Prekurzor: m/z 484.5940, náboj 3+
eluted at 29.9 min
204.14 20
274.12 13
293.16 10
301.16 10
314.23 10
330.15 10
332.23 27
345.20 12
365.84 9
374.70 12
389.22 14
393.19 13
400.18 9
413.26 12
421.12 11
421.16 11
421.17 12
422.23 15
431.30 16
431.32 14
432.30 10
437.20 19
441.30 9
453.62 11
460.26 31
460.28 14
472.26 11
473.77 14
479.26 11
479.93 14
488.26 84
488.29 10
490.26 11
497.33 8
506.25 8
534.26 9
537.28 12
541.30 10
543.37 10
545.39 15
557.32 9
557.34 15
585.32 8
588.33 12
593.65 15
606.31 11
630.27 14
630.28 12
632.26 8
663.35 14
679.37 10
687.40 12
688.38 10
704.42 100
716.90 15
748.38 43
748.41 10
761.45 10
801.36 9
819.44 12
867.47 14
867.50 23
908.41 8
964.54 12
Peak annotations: 332.23 is y3 | 431.30 is y4 | 704.42 is y6 | 867.47 is y7 | 964.54 is y8 | 488.26 is b4 | 585.32 is b5 | 293.16 is b5^2+ | 748.38 is b6 | 374.70 is b6^2+ | 908.41 is b7 | 687.40 is y6-17 | 460.26 is a4 | 421.16 is internal PYC[Carbamidomethyl]
Proposed sequence: KMEVPYC[Carbamidomethyl]IVKGK, 0.99
Molecular formula: C65H110N16O17S2
Monoisotopic mass: 1450.7676 Da
Backbone bonds with an ion: 6 of 11
Neutral mass: 1450.760 Da
Residues whose order the peaks leave open: K1-V4, K10-K12

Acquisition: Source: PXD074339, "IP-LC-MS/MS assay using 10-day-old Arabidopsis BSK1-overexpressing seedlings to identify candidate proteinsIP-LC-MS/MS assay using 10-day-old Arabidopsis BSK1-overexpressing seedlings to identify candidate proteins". Taxon: Arabidopsis thaliana. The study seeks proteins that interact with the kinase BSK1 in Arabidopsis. Sample conditions: material: seedlings; time: 10 days; extract: anti-GFP immunoprecipitation. The peptides come from proteins digested with trypsin. Tandem mass spectra were obtained on timsTOF Pro by means of CID fragmentation.